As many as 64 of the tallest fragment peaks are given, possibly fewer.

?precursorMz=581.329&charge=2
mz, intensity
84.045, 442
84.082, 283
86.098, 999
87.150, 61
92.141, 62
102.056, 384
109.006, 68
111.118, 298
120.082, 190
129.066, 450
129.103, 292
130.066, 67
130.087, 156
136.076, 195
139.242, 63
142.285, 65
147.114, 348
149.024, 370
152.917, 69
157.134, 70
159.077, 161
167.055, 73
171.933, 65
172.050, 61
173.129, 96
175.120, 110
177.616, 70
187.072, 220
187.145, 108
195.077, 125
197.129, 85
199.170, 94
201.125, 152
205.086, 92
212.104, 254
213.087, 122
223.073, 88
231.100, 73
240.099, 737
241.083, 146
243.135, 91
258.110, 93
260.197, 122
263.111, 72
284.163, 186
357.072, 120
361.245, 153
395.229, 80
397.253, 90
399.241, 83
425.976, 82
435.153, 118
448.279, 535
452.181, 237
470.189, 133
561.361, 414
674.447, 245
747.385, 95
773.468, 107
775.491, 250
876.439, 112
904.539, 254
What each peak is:
| m/z | ion |
|---|---|
| 86.098 | Imm-L/I |
| 240.099 | b2-H2O |
| 448.279 | y4 |
| 84.045 | Imm-E-H2O |
| 561.361 | y5 |
| 102.056 | a1 |
| 147.114 | y1 |
| 129.103 | y1-H2O |
| 84.082 | Imm-K-NH3 |
| 904.539 | y8 |
| 775.491 | y7 |
| 674.447 | y6 |
| 130.087 | y1-NH3 |
| 361.245 | y3 |
| 201.125 | LS internal |
| 241.083 | b2-NH3 |
| 470.189 | b4-H2O |
| 213.087 | ET-H2O internal |
| 260.197 | y2 |
| 173.129 | LS-CO internal |
| 258.110 | b2 |
| 231.100 | ET internal |
Best match: EQETLLSTIK [confident]
Modified residues: none; Chemical formula: C50H88N12O19; Bond coverage: 8 of 9; Observed mass: 1160.643 Da; Residues whose order the peaks leave open: E1-Q2

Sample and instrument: Peptides were produced with trypsin as the protease. The peptides were measured on Q Exactive.